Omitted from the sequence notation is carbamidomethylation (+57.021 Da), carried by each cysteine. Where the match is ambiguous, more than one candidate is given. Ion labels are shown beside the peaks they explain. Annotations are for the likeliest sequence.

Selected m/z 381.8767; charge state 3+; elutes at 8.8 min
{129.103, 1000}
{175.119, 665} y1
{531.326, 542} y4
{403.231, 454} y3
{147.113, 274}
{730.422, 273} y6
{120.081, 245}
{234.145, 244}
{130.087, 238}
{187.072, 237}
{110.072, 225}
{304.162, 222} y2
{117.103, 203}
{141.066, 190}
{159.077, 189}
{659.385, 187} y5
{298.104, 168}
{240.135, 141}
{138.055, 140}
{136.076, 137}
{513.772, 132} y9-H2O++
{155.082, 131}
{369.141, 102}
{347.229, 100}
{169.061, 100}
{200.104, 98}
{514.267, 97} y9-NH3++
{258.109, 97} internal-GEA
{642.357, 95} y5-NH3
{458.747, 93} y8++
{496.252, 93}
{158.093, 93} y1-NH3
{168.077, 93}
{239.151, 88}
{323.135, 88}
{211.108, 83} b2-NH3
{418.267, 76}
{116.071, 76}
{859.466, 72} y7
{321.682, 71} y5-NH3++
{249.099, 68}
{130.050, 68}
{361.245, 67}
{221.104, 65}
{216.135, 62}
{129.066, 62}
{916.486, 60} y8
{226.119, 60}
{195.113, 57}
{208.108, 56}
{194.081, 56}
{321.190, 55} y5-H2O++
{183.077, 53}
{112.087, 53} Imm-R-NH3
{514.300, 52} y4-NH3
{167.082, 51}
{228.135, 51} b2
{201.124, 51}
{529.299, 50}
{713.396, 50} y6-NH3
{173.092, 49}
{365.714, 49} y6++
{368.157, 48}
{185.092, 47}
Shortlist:
1. VQGEAQKVER | secure, 99%
Modifications: none
Elemental formula: C47H82N16O17
Theoretical neutral mass: 1142.6044 Da
Error: +3.4 ppm
Bonds covered: 8 of 9
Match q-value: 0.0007
Order not shown by the fragments: V1-Q2

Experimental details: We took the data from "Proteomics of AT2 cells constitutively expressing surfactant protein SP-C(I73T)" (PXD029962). Taxon: Mus musculus. Experimental condition: strain: C57BL/6J; material: isolated lung alveolar type 2 cells; genotype: wild type (WT/CreERT). enzyme=trypsin. Instrument: Q Exactive HF (fragmentation by HCD).